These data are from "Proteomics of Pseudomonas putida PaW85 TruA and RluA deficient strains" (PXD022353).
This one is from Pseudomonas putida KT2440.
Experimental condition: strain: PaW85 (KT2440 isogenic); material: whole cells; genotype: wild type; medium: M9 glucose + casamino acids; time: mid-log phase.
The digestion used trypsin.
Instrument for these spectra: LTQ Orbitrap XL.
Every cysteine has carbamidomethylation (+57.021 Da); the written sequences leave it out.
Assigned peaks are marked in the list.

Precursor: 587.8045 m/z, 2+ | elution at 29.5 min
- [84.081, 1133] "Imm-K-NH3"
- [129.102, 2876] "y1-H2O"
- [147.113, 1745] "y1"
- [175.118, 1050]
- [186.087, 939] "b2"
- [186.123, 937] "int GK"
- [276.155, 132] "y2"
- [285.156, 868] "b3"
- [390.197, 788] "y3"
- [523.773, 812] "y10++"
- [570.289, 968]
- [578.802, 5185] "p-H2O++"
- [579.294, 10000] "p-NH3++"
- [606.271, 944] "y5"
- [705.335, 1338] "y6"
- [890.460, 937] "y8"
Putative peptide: QGVGKVTDNEK - high, 99%
Modified residues: none | Formula: C48H83N15O19 | Matched intensity: 93% | Bond coverage: 8 of 10 | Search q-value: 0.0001 | Protein: UPF0337 protein PP_4561 (PP_4561, Q88EA5) | Position in protein: 21-31 | Neutral mass: 1173.594 Da | Order taken from the database: G4-K5, T7-D8